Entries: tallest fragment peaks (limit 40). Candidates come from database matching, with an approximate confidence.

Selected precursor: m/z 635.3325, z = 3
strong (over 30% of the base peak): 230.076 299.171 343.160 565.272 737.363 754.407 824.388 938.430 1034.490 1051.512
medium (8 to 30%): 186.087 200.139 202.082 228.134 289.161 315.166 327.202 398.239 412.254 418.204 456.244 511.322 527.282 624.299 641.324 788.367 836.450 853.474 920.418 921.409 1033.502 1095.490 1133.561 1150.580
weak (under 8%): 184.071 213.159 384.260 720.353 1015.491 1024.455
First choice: NDLLANIVLNSTAFENR 99%
PTMs: none; Theoretical neutral mass: 1902.9799 Da; Mass error: -2.2 ppm; Matched intensity: 93%; Source protein: Calcium-transporting ATPase 2 (PMC1, P38929); Order not shown by the fragments: N1-D2, T12-A13, N16-R17
What each peak is: 938.430 = y8 | 1051.512 = y9 | 343.160 = b3 | 737.363 = y6 | 565.272 = y4 | 824.388 = y7 | 754.407 = b7 | 230.076 = b2 | 1034.490 = y9-NH3 | 299.171 = int. LAN | 641.324 = b6 | 1150.580 = y10 | 921.409 = y8-NH3 | 289.161 = y2 | 456.244 = b4 | 228.134 = int. NI | 418.204 = y3 | 202.082 = a2 | 853.474 = b8 | 920.418 = y8-H2O | 412.254 = int. LLAN | 527.282 = b5 | 836.450 = b8-NH3 | 1033.502 = y9-H2O | 186.087 = int. AN | 1133.561 = y10-NH3 | 398.239 = int. ANIV | 624.299 = b6-NH3 | 327.202 = int. NIV | 315.166 = a3 | 200.139 = int. NI-CO | 213.159 = int. IV

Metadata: Sample organism: Saccharomyces cerevisiae. Cleavage enzyme: trypsin. Setup: Orbitrap Eclipse, HCD.